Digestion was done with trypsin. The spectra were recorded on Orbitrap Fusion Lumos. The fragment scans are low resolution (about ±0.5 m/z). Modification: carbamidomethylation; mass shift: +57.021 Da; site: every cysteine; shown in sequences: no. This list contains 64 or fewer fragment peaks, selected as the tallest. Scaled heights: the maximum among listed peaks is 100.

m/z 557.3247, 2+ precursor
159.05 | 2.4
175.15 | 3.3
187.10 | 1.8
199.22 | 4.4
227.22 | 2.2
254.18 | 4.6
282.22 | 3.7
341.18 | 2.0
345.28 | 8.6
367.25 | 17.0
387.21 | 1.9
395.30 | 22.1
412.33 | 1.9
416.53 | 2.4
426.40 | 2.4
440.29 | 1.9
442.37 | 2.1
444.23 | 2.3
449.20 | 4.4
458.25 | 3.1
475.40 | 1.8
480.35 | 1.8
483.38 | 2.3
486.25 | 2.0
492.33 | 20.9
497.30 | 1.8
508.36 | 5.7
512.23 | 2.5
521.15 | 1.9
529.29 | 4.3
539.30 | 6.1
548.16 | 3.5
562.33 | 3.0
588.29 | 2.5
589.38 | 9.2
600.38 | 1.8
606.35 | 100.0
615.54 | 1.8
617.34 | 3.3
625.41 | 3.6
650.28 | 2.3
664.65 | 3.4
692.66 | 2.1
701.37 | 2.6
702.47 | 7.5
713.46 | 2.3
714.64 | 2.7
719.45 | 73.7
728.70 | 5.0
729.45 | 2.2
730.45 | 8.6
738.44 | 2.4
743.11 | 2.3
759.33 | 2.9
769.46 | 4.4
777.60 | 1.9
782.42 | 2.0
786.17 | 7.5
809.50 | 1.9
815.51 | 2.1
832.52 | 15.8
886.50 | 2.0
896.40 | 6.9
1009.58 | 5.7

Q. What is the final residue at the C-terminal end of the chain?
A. Arginine (R).

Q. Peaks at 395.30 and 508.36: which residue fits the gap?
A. Delta = 113.06; match: leucine or isoleucine (L/I) (residue mass 113.08).

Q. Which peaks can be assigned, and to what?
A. 175.15 y1 +R; 345.28 y3 +GL; 492.33 y4 +F; 606.35 y5 +N; 719.45 y6 +L; 832.52 y7 +L; 282.22 b3 +[Gln->pyro-Glu]-QGI; 395.30 b4 +L; 508.36 b5 +L; 769.46 b7 +NF; 589.38 y5-17; 702.47 y6-17; 815.51 y7-17; 254.18 a3; 367.25 a4

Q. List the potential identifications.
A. [Gln->pyro-Glu]-QGILLNFGLR
How sure: 99%

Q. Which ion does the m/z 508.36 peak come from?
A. The ion at m/z 508.36 is b5, corresponding to the first 5 residues (QGILL), charge 1+.

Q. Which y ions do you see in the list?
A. y1, y3, y4, y5, y6 and y7.